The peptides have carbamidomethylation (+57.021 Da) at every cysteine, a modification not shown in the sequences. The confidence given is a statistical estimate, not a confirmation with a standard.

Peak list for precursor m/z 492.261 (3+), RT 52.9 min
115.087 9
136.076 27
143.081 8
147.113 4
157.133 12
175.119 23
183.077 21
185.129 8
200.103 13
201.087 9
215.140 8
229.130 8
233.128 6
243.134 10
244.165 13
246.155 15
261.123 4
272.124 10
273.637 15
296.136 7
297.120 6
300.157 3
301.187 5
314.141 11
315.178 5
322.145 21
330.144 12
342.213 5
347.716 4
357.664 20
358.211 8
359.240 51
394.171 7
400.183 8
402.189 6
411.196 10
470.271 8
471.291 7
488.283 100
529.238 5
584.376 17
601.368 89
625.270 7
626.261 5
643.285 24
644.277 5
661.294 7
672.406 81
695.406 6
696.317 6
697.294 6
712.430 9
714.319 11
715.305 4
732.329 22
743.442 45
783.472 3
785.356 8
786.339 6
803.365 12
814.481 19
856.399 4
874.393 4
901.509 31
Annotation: 115.087 (internal AA-CO), 136.076 (immonium Y), 143.081 (internal AA), 157.133 (internal AL-CO), 175.119 (y1), 183.077 (b2-NH3), 185.129 (internal AL), 200.103 (b2), 215.140 (internal LE-CO), 229.130 (y2-NH3), 233.128 (internal PY-CO), 243.134 (internal LE), 246.155 (y2), 261.123 (internal PY), 296.136 (b3-H2O), 297.120 (b3-NH3), 301.187 (y5 2+), 342.213 (y3-NH3), 359.240 (y3), 394.171 (b4-NH3), 411.196 (b4), 470.271 (y4-H2O), 488.283 (y4), 601.368 (y5), 643.285 (b6-H2O), 661.294 (b6), 672.406 (y6), 714.319 (b7-H2O), 715.305 (b7-NH3), 732.329 (b7), 743.442 (y7), 785.356 (b8-H2O), 786.339 (b8-NH3), 803.365 (b8), 814.481 (y8), 856.399 (b9-H2O), 901.509 (y9)
Assignment: QANPYSAAALELAR
Posterior probability: 0.99
Not ruled out: n/a
Mods: none
Calculated mass: 1473.7576 Da
Share of listed intensity explained: 76%
From protein: CDP-diacylglycerol--inositol 3-phosphatidyltransferase (SMACR_01599, A0A8S9A3S3)
Position in protein: 179-192

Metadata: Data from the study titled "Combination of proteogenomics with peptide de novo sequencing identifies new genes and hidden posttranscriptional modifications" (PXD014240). organism=Sordaria macrospora. Sample details: strain: R19027 (wild type); genotype: wild type; genome: PRJNA391581; material: mycelium; time: 7 days; medium: BMM liquid medium; method: trypsin digestion, pH 8. The protease used was trypsin.